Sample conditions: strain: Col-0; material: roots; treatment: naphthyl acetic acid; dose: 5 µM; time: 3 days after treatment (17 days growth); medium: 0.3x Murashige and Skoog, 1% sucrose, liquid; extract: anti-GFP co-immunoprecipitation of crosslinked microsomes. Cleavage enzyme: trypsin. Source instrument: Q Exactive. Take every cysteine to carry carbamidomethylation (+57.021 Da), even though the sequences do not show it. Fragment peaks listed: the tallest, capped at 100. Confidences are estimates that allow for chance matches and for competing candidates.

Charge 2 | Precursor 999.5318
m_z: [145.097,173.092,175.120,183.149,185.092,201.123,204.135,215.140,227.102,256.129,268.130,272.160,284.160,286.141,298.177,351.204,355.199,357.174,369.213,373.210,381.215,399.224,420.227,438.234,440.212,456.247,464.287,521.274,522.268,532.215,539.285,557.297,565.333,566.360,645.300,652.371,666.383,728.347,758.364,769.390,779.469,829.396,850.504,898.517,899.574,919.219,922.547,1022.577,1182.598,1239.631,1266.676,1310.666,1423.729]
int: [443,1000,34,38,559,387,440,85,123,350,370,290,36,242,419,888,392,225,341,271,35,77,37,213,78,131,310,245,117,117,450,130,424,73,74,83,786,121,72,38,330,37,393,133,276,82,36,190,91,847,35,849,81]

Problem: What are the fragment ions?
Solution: 204.135 is y2 +GK, 351.204 is y3 +F, 464.287 is y4 +L, 565.333 is y5 +T, 666.383 is y6 +T, 779.469 is y7 +L, 850.504 is y8 +A, 1022.577 is y10 +TA, 1239.631 is y12 +GC, 1310.666 is y13 +A, 173.092 is b2 +TA, 272.160 is b3 +V, 373.210 is b4 +T, 355.199 is b4-18, 456.247 is b5-18, 557.297 is b6-18, 145.097 is a2, 201.123 is internal VT, 215.140 is internal TL

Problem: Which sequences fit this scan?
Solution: {"TAVTTTLAGCTAALTTLFGK": 0.99}

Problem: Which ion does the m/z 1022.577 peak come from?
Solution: The signal at m/z 1022.577 is annotated y10: the last 10 residues (TAALTTLFGK), charge 1+.

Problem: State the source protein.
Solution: Ammonium transporter 1 member 1 (AMT1-1, P54144), residues 285 to 304; it is shared, with other genes numbering 3.

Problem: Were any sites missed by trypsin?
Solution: None present.

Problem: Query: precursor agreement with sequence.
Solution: By calculation the m/z is 999.5324, which means an error of -0.6 ppm.